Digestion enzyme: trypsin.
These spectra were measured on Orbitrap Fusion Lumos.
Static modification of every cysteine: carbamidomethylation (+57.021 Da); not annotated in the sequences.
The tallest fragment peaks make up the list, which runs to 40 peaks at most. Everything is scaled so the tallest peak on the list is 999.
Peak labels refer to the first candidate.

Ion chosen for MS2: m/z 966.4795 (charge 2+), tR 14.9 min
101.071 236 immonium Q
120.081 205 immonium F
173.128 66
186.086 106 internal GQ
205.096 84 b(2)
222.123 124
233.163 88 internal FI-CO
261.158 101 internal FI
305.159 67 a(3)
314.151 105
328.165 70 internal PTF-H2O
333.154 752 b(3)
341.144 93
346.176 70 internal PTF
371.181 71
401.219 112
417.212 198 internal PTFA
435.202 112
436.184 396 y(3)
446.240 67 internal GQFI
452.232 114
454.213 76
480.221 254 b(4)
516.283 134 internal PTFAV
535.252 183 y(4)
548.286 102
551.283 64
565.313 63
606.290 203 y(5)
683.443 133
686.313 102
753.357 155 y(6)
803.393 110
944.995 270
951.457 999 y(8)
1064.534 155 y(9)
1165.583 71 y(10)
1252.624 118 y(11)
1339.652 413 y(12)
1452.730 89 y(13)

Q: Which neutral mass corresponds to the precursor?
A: 1930.944 Da; that is (m/z − 1.00728) times 2.

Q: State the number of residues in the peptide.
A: Number of residues: 17.

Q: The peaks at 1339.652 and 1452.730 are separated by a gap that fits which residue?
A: The gap comes to 113.078. The residue that fits is leucine or isoleucine (L/I), residue mass 113.084.

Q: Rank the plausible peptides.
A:
  FGQFISSTLPTFAVCEK: 99%

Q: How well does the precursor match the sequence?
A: The error is -2.8 ppm, given a calculated m/z of 966.4822.

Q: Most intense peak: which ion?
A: The peak at m/z 951.457 is y(8): the last 8 residues (PTFAVCEK), charge 1+.